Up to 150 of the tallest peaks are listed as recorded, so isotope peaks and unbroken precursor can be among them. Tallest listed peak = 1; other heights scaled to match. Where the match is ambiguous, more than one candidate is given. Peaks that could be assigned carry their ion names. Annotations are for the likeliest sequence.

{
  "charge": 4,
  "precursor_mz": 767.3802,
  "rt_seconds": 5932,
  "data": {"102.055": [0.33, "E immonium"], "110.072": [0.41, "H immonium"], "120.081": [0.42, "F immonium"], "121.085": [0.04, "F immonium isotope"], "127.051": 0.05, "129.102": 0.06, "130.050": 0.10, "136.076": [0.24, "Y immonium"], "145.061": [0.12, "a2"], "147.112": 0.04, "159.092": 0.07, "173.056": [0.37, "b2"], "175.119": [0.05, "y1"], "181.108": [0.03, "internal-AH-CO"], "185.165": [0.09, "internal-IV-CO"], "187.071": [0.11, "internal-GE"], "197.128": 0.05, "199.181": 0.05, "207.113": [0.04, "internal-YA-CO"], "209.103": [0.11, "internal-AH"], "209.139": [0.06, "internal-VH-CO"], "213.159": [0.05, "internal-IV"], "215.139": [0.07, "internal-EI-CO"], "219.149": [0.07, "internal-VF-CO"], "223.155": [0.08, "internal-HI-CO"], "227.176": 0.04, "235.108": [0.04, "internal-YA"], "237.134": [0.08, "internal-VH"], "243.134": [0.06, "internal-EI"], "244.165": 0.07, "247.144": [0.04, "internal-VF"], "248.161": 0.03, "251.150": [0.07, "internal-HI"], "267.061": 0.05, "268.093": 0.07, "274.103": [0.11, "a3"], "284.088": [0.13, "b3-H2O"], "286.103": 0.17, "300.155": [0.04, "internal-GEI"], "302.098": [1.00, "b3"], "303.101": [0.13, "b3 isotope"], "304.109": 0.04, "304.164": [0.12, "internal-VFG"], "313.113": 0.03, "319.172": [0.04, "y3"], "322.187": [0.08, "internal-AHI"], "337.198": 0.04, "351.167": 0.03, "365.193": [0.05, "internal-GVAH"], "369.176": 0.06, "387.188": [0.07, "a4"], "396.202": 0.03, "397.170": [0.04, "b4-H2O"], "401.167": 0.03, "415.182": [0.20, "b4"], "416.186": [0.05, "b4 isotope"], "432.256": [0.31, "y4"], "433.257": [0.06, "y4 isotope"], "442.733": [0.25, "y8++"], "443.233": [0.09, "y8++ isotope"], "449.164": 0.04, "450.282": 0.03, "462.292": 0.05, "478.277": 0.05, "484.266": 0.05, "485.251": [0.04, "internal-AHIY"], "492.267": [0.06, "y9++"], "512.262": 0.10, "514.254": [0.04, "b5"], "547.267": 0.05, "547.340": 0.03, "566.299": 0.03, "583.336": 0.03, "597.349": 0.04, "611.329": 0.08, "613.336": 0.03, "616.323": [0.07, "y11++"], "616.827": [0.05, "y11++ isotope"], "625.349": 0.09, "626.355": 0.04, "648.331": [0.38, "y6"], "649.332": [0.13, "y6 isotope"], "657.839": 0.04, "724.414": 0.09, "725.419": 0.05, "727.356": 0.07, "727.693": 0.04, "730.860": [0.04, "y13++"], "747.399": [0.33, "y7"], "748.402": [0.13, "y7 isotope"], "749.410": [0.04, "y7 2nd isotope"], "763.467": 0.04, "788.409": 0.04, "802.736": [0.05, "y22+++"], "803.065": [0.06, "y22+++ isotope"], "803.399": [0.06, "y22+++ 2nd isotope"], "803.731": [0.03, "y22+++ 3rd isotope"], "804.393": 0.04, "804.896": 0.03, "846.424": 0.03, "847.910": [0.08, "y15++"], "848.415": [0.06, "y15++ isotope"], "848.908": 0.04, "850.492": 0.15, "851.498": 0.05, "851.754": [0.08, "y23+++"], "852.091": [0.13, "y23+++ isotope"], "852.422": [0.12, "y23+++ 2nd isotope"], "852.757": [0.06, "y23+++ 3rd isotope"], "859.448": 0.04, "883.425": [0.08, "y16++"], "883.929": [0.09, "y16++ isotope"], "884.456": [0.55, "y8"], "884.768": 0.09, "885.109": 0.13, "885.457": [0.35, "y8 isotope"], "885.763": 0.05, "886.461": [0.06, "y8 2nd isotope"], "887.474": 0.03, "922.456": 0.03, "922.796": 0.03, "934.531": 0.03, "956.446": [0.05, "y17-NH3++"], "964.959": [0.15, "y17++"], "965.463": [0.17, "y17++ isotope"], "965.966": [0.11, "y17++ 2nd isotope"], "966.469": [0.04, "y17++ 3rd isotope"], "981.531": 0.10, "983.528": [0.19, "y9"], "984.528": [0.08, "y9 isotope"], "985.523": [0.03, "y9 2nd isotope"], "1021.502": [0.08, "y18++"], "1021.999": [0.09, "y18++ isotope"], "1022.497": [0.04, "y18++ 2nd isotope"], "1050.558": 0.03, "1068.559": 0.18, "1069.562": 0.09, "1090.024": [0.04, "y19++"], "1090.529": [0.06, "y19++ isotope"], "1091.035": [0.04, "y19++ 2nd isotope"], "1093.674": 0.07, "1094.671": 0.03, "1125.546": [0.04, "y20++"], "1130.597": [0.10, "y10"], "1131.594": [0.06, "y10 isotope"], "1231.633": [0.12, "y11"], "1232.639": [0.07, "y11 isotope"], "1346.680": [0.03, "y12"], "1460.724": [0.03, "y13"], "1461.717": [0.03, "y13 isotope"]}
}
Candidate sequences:
  DGEIVFGVAHIYASFNDTFVHVTDLSGR: 99%
Calculated monoisotopic mass: 3065.4883 Da
Error: +1.1 ppm
Intensity explained: 75%
Cleavages seen: 22 of 27
From protein: Small ribosomal subunit protein uS11A (RpS14a, C0HKA0)
Protein positions: 23-50
Organism: Drosophila melanogaster
Precursor neutral mass: 3065.492 Da
Residues whose order the peaks leave open: D1-G2, G7-V8, S14-F15, T23-D24, S26-G27

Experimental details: The sample material stems from Drosophila melanogaster. The protease used was trypsin. The mass spectrometer used was Q Exactive, with HCD as the fragmentation method.